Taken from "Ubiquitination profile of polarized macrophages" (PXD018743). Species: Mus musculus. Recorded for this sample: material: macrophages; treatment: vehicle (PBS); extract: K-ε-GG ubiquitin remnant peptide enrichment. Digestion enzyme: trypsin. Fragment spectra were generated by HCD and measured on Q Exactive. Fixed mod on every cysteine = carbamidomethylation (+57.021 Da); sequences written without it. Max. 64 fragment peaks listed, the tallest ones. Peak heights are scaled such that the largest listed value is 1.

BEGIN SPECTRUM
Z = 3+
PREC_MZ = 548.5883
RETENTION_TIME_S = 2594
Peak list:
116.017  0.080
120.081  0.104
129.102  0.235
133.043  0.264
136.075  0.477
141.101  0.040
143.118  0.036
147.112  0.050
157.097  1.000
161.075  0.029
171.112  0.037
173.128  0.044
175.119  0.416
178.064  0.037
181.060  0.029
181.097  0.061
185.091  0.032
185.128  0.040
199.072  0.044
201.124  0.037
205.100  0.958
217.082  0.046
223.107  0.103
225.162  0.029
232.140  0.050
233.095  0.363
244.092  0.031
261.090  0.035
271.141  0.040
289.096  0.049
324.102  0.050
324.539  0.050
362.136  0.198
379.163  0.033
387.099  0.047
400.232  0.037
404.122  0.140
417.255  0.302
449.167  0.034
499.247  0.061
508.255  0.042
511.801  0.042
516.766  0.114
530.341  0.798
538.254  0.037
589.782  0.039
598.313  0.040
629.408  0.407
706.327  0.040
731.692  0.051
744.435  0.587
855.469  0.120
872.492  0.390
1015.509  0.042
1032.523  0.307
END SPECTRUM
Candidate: TMESYCQDVLK[GG]R 0.99
Mods: a diglycine remnant of ubiquitin on K11; Molecular formula: C67H110N20O24S2; Monoisotopic mass: 1642.7443 Da; Mass error: -0.8 ppm; Share of listed intensity explained: 71%; Cleavages seen: 10 of 11; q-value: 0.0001; From protein: Guanine nucleotide-binding protein-like 3-like protein (Gnl3l, Q6PGG6)
Peak labels: 175.119 -> y1, 417.255 -> y2, 530.341 -> y3, 629.408 -> y4, 744.435 -> y5, 872.492 -> y6, 1032.523 -> y7, 516.766 -> y7 2+, 233.095 -> b2, 362.136 -> b3, 449.167 -> b4, 400.232 -> y2-NH3, 855.469 -> y6-NH3, 508.255 -> y7-NH3 2+, 589.782 -> y8-NH3 2+, 205.100 -> a2, 199.072 -> int. ES-H2O, 217.082 -> int. ES, 244.092 -> int. QD, 261.090 -> int. ME, 289.096 -> int. CQ, 324.102 -> int. YC, 404.122 -> int. CQD, 133.043 -> C(cam) immonium, 136.075 -> Y immonium